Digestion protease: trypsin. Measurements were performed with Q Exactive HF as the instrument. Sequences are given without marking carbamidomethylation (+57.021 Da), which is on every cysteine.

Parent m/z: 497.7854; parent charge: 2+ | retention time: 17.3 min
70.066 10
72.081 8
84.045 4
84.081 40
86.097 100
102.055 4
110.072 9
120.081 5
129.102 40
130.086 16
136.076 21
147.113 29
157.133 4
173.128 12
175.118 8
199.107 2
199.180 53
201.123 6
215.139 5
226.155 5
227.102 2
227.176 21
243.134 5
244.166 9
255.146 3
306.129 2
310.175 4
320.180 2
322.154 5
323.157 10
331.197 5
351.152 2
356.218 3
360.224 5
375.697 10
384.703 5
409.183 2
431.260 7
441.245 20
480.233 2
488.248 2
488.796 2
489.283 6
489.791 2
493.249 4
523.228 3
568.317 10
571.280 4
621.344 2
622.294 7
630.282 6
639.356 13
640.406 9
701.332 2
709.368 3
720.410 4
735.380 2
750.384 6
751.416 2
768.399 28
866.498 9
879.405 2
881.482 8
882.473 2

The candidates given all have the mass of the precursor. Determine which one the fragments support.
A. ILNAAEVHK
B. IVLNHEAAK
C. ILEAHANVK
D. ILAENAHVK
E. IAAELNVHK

ILEAHANVK, listed as C. How many b and y ions match? 6 for A, 3 for B, 12 for C, 7 for D and 3 for E.

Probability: 0.99
Fragment assignments:
72.08 imm V
84.05 imm E-H2O
84.08 imm K-NH3
86.10 imm L/I
102.06 imm E
110.07 imm H
129.10 y1-H2O+
130.09 y1-NH3+
147.11 y1+
199.18 a2+
215.14 internal-LE-CO
227.18 b2+
243.13 internal-LE
320.18 y6++
356.22 b3+
360.22 y3+
375.70 y7-H2O++
384.70 y7++
409.18 internal-EAHA
431.26 y4+
441.25 y8++
568.32 y5+
639.36 y6+
750.38 y7-H2O+
768.40 y7+
881.48 y8+